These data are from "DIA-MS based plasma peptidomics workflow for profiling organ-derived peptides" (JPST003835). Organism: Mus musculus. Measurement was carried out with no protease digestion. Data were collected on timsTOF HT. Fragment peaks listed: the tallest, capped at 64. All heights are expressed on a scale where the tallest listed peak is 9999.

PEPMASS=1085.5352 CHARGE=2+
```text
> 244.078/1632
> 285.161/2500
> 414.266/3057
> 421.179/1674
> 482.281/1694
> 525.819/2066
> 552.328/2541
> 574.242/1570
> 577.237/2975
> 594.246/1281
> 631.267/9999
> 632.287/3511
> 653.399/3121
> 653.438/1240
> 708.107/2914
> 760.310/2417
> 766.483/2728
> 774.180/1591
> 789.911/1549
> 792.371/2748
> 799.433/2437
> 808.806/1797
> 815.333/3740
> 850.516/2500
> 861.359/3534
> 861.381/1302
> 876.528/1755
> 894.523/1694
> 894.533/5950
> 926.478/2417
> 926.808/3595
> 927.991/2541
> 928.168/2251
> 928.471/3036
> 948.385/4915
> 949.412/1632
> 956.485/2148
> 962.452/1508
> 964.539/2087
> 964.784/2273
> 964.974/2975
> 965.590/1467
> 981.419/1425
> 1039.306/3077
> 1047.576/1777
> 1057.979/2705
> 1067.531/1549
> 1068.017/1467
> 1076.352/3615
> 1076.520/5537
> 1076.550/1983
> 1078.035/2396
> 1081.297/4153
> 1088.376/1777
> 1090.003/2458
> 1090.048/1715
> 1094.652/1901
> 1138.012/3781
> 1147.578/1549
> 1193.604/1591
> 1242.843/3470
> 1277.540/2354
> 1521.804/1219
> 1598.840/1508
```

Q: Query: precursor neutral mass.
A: 2169.056 Da [(m/z − 1.00728) × 2].

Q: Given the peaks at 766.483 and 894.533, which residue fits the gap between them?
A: Peak-to-peak difference 128.050; matches glutamine (Q), residue mass 128.059.

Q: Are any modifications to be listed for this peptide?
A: None.

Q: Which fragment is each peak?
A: b(4) (414.27), y(6) (574.24), y(7) (631.27), b(7) (653.40), y(8) (760.31), b(8) (766.48), b(16)-18^2 (789.91), y(9) (861.36), b(9)-18 (876.53), b(9) (894.53), b(19)^2 (926.48), y(10) (948.39), b(10) (965.59), precursor-18^2 (1076.52), b(15)-18 (1521.80)

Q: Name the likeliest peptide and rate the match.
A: KATIPAALQAQESTEGPGTGQD 99%

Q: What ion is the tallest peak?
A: The ion at m/z 631.267 is y(7), corresponding to the last 7 residues (GPGTGQD), charge 1+.